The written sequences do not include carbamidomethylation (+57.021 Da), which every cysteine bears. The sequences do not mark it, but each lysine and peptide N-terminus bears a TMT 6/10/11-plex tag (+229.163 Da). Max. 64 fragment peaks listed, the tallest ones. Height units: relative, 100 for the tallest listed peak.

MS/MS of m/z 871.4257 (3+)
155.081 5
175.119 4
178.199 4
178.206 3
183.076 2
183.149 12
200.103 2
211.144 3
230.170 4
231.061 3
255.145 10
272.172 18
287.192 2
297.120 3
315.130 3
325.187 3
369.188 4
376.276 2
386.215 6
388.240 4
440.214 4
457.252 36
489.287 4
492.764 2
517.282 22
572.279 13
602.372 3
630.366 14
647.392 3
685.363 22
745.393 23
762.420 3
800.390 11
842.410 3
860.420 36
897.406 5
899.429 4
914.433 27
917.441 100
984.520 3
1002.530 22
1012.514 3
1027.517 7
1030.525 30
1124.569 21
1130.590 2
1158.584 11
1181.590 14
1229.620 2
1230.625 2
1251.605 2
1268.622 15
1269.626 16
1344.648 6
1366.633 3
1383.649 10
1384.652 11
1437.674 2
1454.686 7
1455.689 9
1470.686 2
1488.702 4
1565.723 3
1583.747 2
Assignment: GTELDDGIQADSGPINDIDANPR (99%)
Modified residues: only the fixed ones; Formula: C105[13C]4H175N30[15N]O43; Precursor error: -0.5 ppm; Cleavages seen: 22 of 22; Organism: Mus musculus
Peak identities:
155.081 GP internal
175.119 y1
183.149 PI-CO internal
200.103 QA internal
211.144 PI internal
230.170 intact tag
231.061 DD internal
255.145 y2-NH3
272.172 y2
287.192 b1
315.130 QAD internal
325.187 PIN internal
369.188 y3-NH3
386.215 y3
388.240 b2
440.214 PIND internal
457.252 y4
489.287 a3
517.282 b3
572.279 y5
602.372 a4
630.366 b4
685.363 y6
745.393 b5
800.390 y7
842.410 b6-H2O
860.420 b6
897.406 y8-NH3
899.429 b7-H2O
914.433 y8
917.441 b7
1002.530 a8
1012.514 b8-H2O
1027.517 y9
1030.525 b8
1124.569 y10
1130.590 a9
1158.584 b9
1181.590 y11
1229.620 b10
1230.625 b10 iso1
1251.605 y12-NH3
1268.622 y12
1269.626 y12 iso1
1344.648 b11
1366.633 y13-NH3
1383.649 y13
1384.652 y13 iso1
1454.686 y14
1455.689 y14 iso1
1470.686 b13-H2O
1488.702 b13
1565.723 y15-NH3

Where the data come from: Source organism: Mus musculus. Recorded for this sample: run type: fraction series; material: liver; genotype: Hlcs floxed; time: 24 h fasted; tmt mix: eGFP-injected control and iCre-injected Hlcs liver knockout; fraction: 2. Digestion of the proteins employed trypsin. Spectra were recorded on Orbitrap Fusion Lumos using HCD fragmentation.